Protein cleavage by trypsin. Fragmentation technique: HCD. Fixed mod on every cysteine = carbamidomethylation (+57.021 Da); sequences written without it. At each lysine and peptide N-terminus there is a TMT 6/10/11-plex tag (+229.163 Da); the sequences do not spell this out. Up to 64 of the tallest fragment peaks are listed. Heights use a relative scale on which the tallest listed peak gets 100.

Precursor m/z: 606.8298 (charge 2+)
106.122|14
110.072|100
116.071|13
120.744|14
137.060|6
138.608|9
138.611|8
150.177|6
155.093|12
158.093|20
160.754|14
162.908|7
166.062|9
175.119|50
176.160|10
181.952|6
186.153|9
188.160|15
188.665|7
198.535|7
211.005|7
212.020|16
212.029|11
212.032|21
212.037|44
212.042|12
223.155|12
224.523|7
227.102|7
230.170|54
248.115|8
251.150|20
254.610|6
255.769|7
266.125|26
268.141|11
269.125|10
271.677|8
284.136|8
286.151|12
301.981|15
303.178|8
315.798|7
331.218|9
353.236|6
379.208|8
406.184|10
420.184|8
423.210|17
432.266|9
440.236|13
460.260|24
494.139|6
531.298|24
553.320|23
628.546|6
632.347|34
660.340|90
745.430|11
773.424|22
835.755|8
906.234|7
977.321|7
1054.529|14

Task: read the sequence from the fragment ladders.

For precursor m/z 606.8298 and charge 2+: neutral mass 1211.645 Da.

Take water plus a proton (19.018) as the start and read the y series from the C-terminus:
y1 175.119: +156.101 = R
y2 303.178: +128.059 = Q
y3 440.236: +137.058 = H
y4 553.320: +113.084 = L/I
MH+ - last y ion: 659.33 = a stretch of undetermined residues

Start at 1.007 (a proton) and follow the b series from the N-terminus:
b1 331.218: +330.211 = T with the terminal +229.16
b2 460.260: +129.042 = E
b3 531.298: +71.038 = A
b4 660.340: +129.042 = E
b5 773.424: +113.084 = L/I
From the final b ion to the whole peptide (MH+ minus water): 421.22 = a stretch of undetermined residues

Peptide matched to the spectrum: TEAELHQR, computed mass 1211.646 Da. Caveat: nothing in these steps tells L from I.

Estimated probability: 99%
Annotated peaks:
- 110.072: Imm-H
- 158.093: y1-NH3+
- 175.119: y1+
- 223.155: int LH-CO
- 230.170: whole tag
- 251.150: int LH
- 266.125: int HQ
- 286.151: y2-NH3+
- 303.178: y2+
- 331.218: b1+
- 379.208: int LHQ
- 423.210: y3-NH3+
- 432.266: a2+
- 440.236: y3+
- 460.260: b2+
- 531.298: b3+
- 553.320: y4+
- 632.347: a4+
- 660.340: b4+
- 745.430: a5+
- 773.424: b5+